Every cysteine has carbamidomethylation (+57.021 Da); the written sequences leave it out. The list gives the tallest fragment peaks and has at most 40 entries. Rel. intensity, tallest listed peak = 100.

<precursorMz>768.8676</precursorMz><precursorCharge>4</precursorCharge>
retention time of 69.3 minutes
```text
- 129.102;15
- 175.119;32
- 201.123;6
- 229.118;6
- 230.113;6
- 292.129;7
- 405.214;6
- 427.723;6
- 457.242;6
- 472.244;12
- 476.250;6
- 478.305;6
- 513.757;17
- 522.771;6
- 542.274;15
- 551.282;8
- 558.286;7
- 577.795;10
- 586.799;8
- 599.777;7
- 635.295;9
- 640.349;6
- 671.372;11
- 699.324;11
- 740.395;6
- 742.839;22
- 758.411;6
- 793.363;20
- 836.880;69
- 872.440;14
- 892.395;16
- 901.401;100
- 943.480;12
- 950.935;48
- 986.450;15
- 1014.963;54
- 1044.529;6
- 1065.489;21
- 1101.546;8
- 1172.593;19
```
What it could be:
1. KAEGATLSNATGAVESTSQAGDRGSVSSYDR, secure, 99%
Formula: C123H202N40O52; Precursor error: +0.7 ppm; Share of listed intensity explained: 93%; Bonds covered: 18 of 30; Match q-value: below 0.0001; Protein: Protein kinase C and casein kinase substrate in neurons protein 1 (Pacsin1, Q61644); Protein's organism: Mus musculus
Interpreted peaks: 175.12 is y1 | 201.12 is internal LS | 229.12 is internal VE | 230.11 is internal GAT | 427.72 is b9-H2O++ | 457.24 is b5 | 472.24 is b10++ | 513.76 is y9++ | 522.77 is b11++ | 542.27 is b12-H2O++ | 551.28 is b12++ | 558.29 is b6 | 577.80 is b13-H2O++ | 586.80 is b13++ | 599.78 is y11++ | 635.30 is y12++ | 671.37 is b7 | 699.32 is y13++ | 740.40 is b8-H2O | 742.84 is y14++ | 758.41 is b8 | 793.36 is y15++ | 836.88 is y16++ | 872.44 is b9 | 892.40 is y17-H2O++ | 901.40 is y17++ | 943.48 is b10 | 950.94 is y18++ | 986.45 is y19++ | 1014.96 is y20++ | 1044.53 is b11 | 1065.49 is y21++ | 1101.55 is b12 | 1172.59 is b13

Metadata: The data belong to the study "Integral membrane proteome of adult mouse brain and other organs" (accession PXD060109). Sample from Mus musculus. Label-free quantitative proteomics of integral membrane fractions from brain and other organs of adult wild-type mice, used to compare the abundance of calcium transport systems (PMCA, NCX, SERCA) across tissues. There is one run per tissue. Recorded for this sample: genotype: wild type; material: forebrain; extract: integral membrane fraction (carbonate-extracted); time: adult. Digest: trypsin.